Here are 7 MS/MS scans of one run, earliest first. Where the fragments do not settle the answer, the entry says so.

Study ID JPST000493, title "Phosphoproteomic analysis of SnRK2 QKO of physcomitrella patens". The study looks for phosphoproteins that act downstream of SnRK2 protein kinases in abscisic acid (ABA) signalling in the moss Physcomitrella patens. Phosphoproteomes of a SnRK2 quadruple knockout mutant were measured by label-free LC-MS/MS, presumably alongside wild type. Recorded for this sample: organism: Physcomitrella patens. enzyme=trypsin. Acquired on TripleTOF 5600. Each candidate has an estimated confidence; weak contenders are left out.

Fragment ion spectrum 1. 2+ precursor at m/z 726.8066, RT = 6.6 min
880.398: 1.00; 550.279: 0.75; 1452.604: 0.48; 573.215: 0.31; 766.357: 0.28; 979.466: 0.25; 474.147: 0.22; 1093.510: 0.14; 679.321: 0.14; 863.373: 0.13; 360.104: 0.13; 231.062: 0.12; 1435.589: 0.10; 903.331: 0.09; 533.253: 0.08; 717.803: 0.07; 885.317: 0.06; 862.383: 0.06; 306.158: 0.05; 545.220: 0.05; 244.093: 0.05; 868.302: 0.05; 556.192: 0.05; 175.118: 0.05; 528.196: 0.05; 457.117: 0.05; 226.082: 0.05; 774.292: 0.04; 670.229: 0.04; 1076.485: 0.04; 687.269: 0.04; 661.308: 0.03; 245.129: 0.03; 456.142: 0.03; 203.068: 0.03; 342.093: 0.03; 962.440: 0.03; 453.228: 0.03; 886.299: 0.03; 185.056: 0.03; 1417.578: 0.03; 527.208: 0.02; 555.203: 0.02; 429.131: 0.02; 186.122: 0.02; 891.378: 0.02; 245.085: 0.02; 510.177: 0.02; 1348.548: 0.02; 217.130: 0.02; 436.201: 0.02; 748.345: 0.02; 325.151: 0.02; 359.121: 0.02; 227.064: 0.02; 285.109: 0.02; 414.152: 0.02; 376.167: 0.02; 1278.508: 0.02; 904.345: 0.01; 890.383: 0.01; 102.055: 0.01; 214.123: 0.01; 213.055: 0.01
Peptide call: DGADDVGIM[Oxidation]QEMR (75%)
Fragment annotation:
* 880.398 = y7
* 1452.604 = parent
* 573.215 = b6
* 979.466 = y8
* 474.147 = b5
* 863.373 = y7-NH3
* 231.062 = int(DD)
* 717.803 = parent-H2O++
* 862.383 = y7-H2O
* 306.158 = y2
* 545.220 = a6
* 244.093 = b3
* 175.118 = y1
* 226.082 = b3-H2O
* 1076.485 = y9-H2O
* 456.142 = b5-H2O
* 203.068 = int(DD-CO)
* 962.440 = y8-NH3
* 555.203 = b6-H2O
* 359.121 = b4
* 1278.508 = b12
* 102.055 = imm(E)

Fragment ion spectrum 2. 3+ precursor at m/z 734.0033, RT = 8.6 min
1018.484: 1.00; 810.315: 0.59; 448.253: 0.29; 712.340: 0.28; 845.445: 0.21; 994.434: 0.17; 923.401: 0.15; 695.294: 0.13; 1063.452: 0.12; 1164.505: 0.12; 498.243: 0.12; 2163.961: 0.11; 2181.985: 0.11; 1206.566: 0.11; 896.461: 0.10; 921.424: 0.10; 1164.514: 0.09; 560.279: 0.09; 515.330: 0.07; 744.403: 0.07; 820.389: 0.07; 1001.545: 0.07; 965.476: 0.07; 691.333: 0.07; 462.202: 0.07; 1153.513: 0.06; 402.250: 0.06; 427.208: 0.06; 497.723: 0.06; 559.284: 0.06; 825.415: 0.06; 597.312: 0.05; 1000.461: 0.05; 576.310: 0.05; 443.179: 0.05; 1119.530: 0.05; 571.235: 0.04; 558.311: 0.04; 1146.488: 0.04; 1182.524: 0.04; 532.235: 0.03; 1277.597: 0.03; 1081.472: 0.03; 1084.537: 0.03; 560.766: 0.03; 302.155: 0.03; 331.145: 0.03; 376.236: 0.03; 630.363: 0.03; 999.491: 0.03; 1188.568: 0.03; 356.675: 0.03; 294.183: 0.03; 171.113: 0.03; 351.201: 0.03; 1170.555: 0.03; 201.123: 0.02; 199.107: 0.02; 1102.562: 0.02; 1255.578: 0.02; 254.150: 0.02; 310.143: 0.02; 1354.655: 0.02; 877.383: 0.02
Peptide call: RSNS[Phospho]AVDIASTPTEDQPGFK (60%); or RS[Phospho]NSAVDIASTPTEDQPGFK (40%)
The peaks do not settle the modification site.
Fragment annotation for the leading candidate:
* 1018.484 = y9
* 810.315 = b7
* 448.253 = y4
* 712.340 = b7-H3PO4
* 994.434 = b9
* 923.401 = b8
* 695.294 = b6
* 1063.452 = b10-H2O
* 1164.505 = b11-H2O
* 498.243 = b5-H3PO4
* 1206.566 = y11
* 896.461 = b9-H3PO4
* 921.424 = y8
* 560.279 = y10++
* 820.389 = y7
* 691.333 = y6
* 462.202 = b8++
* 427.208 = b4-H3PO4
* 497.723 = b9++
* 559.284 = y5-NH3
* 825.415 = b8-H3PO4
* 597.312 = b6-H3PO4
* 1000.461 = y9-H2O
* 576.310 = y5
* 443.179 = int(PTED)
* 1119.530 = y10
* 571.235 = int(PTEDQ)
* 1182.524 = b11
* 532.235 = b10-H2O++
* 1277.597 = y12
* 1081.472 = b10
* 1084.537 = b11-H3PO4
* 1188.568 = y11-H2O
* 356.675 = b7-H3PO4++
* 294.183 = y2
* 171.113 = int(AV)
* 351.201 = y3
* 199.107 = int(TP)

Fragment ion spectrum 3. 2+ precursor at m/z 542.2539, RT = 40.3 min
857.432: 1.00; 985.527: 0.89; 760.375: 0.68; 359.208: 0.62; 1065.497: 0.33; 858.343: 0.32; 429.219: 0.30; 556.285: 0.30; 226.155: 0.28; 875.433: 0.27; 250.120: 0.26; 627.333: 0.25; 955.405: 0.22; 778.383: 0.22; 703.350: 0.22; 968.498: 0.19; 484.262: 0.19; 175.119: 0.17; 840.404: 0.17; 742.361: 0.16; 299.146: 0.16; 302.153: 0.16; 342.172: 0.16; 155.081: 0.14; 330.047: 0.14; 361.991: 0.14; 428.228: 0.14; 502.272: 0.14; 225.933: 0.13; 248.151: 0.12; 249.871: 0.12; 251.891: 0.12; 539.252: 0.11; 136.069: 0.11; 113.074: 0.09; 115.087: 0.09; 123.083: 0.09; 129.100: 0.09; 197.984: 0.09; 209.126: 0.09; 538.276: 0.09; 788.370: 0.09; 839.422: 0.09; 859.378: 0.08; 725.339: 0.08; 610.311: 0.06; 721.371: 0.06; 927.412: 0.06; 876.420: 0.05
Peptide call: KPGFQS[Phospho]PSR (99%)
Fragment annotation:
* 857.432 = y8-H3PO4
* 760.375 = y7-H3PO4
* 359.208 = y3
* 858.343 = y7
* 429.219 = y8-H3PO4++
* 556.285 = y5-H3PO4
* 226.155 = b2
* 627.333 = b6-H3PO4
* 955.405 = y8
* 703.350 = y6-H3PO4
* 175.119 = y1
* 302.153 = int(PGF)
* 342.172 = y3-NH3
* 155.081 = int(PG)
* 428.228 = y4-H3PO4
* 209.126 = b2-NH3

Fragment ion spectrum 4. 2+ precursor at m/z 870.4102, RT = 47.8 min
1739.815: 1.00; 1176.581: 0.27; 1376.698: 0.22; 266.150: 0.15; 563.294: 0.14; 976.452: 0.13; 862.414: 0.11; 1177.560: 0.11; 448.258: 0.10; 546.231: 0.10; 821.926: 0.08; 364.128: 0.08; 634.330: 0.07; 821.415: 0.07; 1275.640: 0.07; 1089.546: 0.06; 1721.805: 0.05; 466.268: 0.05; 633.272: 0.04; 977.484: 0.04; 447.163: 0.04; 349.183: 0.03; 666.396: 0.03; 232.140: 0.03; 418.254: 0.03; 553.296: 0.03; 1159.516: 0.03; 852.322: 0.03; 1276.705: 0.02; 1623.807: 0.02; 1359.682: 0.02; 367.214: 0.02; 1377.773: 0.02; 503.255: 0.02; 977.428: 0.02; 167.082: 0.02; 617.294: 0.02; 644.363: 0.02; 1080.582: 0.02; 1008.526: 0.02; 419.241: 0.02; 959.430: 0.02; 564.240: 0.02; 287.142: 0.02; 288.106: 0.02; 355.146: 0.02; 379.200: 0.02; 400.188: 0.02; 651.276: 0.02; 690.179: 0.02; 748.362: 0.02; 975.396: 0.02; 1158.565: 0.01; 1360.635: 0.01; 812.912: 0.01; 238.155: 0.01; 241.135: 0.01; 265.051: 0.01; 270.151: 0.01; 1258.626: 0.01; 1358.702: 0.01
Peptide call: S[Phospho]PVTVSLNGGNAPSFGR (99%)
Fragment annotation:
* 1739.815 = parent
* 1176.581 = y12
* 1376.698 = y14
* 266.150 = b3-H3PO4
* 563.294 = y5
* 976.452 = y10
* 862.414 = y9
* 546.231 = b5-H2O
* 364.128 = b3
* 634.330 = y6
* 821.415 = parent-H3PO4++
* 1275.640 = y13
* 1089.546 = y11
* 466.268 = b5-H3PO4
* 633.272 = b6-H2O
* 447.163 = b4-H2O
* 232.140 = y2
* 553.296 = b6-H3PO4
* 1159.516 = b12-H2O
* 1359.682 = y14-NH3
* 167.082 = b2-H3PO4
* 617.294 = y6-NH3
* 1008.526 = b11-H3PO4
* 959.430 = y10-NH3
* 564.240 = b5
* 651.276 = b6
* 748.362 = y7
* 1158.565 = y12-H2O
* 1258.626 = y13-NH3
* 1358.702 = y14-H2O

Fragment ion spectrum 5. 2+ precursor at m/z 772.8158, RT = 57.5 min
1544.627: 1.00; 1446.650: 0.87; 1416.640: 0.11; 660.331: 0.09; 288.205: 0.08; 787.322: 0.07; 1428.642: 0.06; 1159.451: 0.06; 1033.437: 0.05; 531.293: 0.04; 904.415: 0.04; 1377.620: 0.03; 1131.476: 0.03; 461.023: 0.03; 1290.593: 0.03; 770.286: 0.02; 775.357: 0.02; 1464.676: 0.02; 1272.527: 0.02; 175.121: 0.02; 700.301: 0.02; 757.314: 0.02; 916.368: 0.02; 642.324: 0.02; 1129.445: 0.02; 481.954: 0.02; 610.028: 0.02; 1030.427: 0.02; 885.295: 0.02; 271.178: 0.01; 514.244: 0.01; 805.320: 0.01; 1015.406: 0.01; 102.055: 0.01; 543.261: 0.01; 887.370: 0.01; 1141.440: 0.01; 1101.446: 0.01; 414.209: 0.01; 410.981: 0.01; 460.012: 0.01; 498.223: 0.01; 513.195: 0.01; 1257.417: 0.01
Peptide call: S[Phospho]STREEDENELR (80%); or SS[Phospho]TREEDENELR (15%)
The peaks do not settle the modification site.
Fragment annotation for the leading candidate:
* 1544.627 = parent
* 660.331 = y5
* 288.205 = y2
* 787.322 = b7-H3PO4
* 1159.451 = b10-H3PO4
* 1033.437 = y8
* 531.293 = y4
* 904.415 = y7
* 1377.620 = y11
* 1290.593 = y10
* 770.286 = b6
* 775.357 = y6
* 1272.527 = b11-H3PO4
* 175.121 = y1
* 916.368 = b8-H3PO4
* 642.324 = y5-H2O
* 1030.427 = b9-H3PO4
* 885.295 = b7
* 271.178 = y2-NH3
* 102.055 = imm(E)
* 543.261 = b5-H3PO4
* 887.370 = y7-NH3
* 414.209 = b4-H3PO4
* 1257.417 = b10

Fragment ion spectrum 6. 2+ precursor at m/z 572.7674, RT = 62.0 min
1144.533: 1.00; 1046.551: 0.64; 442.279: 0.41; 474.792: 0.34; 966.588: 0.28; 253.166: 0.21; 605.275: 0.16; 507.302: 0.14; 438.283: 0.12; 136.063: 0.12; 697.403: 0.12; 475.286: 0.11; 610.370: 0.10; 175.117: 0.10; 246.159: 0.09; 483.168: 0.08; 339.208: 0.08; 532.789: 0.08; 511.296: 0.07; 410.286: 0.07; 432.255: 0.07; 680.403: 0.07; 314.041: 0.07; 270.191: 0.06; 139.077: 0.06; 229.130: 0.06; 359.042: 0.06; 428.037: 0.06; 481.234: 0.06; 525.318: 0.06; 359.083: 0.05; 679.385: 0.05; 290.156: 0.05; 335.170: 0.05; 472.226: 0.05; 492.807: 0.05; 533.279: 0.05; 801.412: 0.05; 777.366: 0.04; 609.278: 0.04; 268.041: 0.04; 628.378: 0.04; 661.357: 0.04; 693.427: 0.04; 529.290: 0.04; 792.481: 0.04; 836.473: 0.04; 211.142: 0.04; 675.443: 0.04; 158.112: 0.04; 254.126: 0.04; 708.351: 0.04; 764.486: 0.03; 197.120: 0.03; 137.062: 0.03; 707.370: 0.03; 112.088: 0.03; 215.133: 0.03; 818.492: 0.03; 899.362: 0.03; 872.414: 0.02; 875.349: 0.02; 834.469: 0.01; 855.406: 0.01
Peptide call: LRS[Phospho]VS[Phospho]PVAR (99%)
Fragment annotation:
* 1144.533 = parent
* 442.279 = y4
* 253.166 = b2-NH3
* 605.275 = b5-H3PO4
* 438.283 = b4-H3PO4
* 610.370 = y6-H3PO4
* 175.117 = y1
* 246.159 = y2
* 339.208 = b3-H3PO4
* 511.296 = y5-H3PO4
* 270.191 = b2
* 229.130 = y2-NH3
* 801.412 = b7-H3PO4
* 777.366 = y7-H3PO4
* 609.278 = y5
* 708.351 = y6
* 112.088 = imm(R-NH3)
* 899.362 = b7
* 875.349 = y7

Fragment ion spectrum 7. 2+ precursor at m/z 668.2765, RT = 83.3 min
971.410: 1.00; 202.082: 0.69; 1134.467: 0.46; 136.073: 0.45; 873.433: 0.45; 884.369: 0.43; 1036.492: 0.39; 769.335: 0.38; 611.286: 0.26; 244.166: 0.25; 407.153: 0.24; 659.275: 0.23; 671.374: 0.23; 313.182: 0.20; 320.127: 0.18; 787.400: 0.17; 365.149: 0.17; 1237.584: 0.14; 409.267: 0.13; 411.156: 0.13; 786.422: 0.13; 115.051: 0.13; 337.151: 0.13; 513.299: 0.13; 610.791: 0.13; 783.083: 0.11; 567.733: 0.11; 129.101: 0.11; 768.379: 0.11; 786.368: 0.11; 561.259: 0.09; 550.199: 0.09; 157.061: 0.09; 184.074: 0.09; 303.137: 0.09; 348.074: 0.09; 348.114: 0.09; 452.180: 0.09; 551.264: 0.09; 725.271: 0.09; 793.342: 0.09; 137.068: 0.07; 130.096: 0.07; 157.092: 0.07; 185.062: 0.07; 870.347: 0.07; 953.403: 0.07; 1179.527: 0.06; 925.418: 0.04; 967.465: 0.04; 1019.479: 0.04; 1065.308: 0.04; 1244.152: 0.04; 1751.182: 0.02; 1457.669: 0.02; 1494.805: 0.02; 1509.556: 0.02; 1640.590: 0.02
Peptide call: SNYSDSASLS[Phospho]PK (99%)
Fragment annotation:
* 971.410 = y9
* 202.082 = b2
* 1134.467 = y10
* 136.073 = imm(Y)
* 873.433 = y9-H3PO4
* 884.369 = y8
* 1036.492 = y10-H3PO4
* 769.335 = y7
* 611.286 = y5
* 244.166 = y2
* 659.275 = parent-H2O++
* 671.374 = y7-H3PO4
* 313.182 = y3-H3PO4
* 365.149 = b3
* 411.156 = y3
* 337.151 = a3
* 513.299 = y5-H3PO4
* 567.733 = y10++
* 129.101 = y1-H2O
* 184.074 = b2-H2O
* 348.114 = b3-NH3
* 452.180 = b4
* 725.271 = b7
* 953.403 = y9-H2O